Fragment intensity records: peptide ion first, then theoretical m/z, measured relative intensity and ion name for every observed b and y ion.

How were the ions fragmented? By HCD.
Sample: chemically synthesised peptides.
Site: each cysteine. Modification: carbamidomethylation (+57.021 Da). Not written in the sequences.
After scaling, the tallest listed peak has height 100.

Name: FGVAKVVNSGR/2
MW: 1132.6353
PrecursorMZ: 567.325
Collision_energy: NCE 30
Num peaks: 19
175.119 6 y1
205.097 26 b2
304.166 40 b3
319.172 4 y3
375.203 15 b4
380.227 18 y7 2+
415.746 40 y8 2+
433.215 19 y4
465.280 16 y9 2+
493.791 38 y10 2+
503.298 7 b5
532.284 62 y5
602.366 16 b6
631.352 100 y6
701.434 5 b7
759.447 63 y7
830.484 61 y8
929.553 5 y9
986.574 5 y10

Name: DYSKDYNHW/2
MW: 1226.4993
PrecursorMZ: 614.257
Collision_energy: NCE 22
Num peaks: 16
205.097 39 y1
279.098 20 b2
342.156 20 y2
366.130 9 b3
431.696 11 y6 2+
456.199 5 y3
475.212 60 y7 2+
512.212 100 b8 2+
556.743 68 y8 2+
609.251 16 b5
619.262 15 y4
772.315 6 b6
862.384 16 y6
886.358 22 b7
949.416 39 y7
1023.417 31 b8

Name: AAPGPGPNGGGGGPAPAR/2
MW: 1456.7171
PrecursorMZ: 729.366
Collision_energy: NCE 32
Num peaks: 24
143.081 1 b2
175.119 3 y1
240.134 4 b3
297.156 2 b4
343.209 5 y3
451.230 1 b6
504.254 6 y12 2+
511.299 2 y5
532.765 5 y13 2+
568.320 2 y6
581.292 43 y14 2+
609.802 32 y15 2+
625.342 2 y7
658.329 100 y16 2+
682.363 4 y8
693.847 2 y17 2+
739.385 4 y9
796.406 7 y10
833.390 2 b11
910.449 2 y11
1007.502 11 y12
1064.523 5 y13
1161.576 3 y14
1218.597 9 y15

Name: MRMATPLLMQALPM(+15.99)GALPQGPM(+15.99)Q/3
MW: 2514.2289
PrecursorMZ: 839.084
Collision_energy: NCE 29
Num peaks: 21
147.076 78 y1
294.112 11 y2
391.165 31 y3
448.186 28 y4
457.751 22 b8 2+
490.226 10 b4
523.271 16 b9 2+
587.301 24 b10 2+
591.274 10 b5
622.819 46 b11 2+
673.297 100 y6
679.361 16 b12 2+
801.405 31 b14 2+
801.411 31 b7
829.916 13 b15 2+
857.419 11 y8
914.495 49 b8
1045.536 30 b9
1158.528 50 y11
1244.631 23 b11
1357.715 68 b12

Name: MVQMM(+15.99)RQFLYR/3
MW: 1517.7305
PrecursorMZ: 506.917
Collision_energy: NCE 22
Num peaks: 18
175.119 1 y1
231.116 16 b2
299.671 1 y4 2+
338.182 1 y2
359.175 4 b3
397.180 1 b6 2+
441.751 2 y6 2+
451.266 2 y3
461.209 1 b7 2+
490.215 1 b4
515.269 5 y7 2+
534.743 1 b8 2+
580.789 20 y8 2+
591.285 1 b9 2+
598.335 2 y4
644.818 100 y9 2+
694.352 24 y10 2+
726.393 1 y5

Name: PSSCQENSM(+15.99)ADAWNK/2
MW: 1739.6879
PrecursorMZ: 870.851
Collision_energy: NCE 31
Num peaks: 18
147.113 30 y1
185.092 31 b2
261.156 100 y2
432.155 9 b4
447.235 70 y3
518.272 72 y4
560.213 34 b5
633.299 32 y5
689.256 33 b6
704.336 31 y6
803.299 28 b7
851.372 11 y7
890.331 10 b8
938.404 13 y8
1052.447 36 y9
1181.489 24 y10
1223.430 32 b11
1294.467 12 b12

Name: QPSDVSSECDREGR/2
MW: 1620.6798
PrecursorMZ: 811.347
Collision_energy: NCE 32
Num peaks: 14
175.119 6 y1
232.140 23 y2
361.183 9 y3
517.284 31 y4
548.228 6 y9 2+
597.762 100 y10 2+
655.276 8 y11 2+
698.792 25 y12 2+
724.291 14 b13 2+
747.318 16 y13 2+
792.342 9 y6
1194.517 9 y10
1390.554 8 b12
1447.575 5 b13

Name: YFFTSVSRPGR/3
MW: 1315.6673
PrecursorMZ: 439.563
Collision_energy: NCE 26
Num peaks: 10
175.119 1 y1
286.667 1 y5 2+
311.139 7 b2
329.193 1 y3
336.201 1 y6 2+
379.717 3 y7 2+
430.241 15 y8 2+
503.775 100 y9 2+
577.309 33 y10 2+
758.427 1 y7